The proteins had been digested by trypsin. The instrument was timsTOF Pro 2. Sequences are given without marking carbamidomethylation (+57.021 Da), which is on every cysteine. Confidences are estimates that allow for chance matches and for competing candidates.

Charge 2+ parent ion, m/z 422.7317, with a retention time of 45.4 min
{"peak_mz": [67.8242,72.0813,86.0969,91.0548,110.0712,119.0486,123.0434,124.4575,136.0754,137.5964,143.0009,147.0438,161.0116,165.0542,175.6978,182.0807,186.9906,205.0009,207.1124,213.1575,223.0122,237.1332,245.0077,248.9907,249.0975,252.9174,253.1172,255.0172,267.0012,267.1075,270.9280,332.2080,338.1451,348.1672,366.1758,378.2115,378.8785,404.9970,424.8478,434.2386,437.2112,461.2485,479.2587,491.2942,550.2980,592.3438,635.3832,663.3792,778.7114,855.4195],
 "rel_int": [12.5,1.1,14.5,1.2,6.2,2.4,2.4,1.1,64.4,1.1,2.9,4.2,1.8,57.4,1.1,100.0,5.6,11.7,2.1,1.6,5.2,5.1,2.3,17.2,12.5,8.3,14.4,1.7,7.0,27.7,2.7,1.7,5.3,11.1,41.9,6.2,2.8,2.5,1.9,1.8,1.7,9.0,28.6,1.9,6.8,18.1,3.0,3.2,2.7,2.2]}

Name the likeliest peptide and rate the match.
EHVLLAY - fairly confident, 95%

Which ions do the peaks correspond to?
imm. V at 72.0813, imm. L/I at 86.0969, imm. H at 110.0712, imm. Y at 136.0754, y1 at 182.0807, internal VL at 213.1575, internal HV at 237.1332, b2-H2O at 249.0975, y2 at 253.1172, b2 at 267.1075, b3-H2O at 348.1672, b3 at 366.1758, b4-H2O at 461.2485, b4 at 479.2587, b5 at 592.3438, a6 at 635.3832, b6 at 663.3792

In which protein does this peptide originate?
Elongation factor 1-alpha (EF-1a, Q9U9C6), residues 135 to 141; the same sequence is also encoded elsewhere (other genes: 2).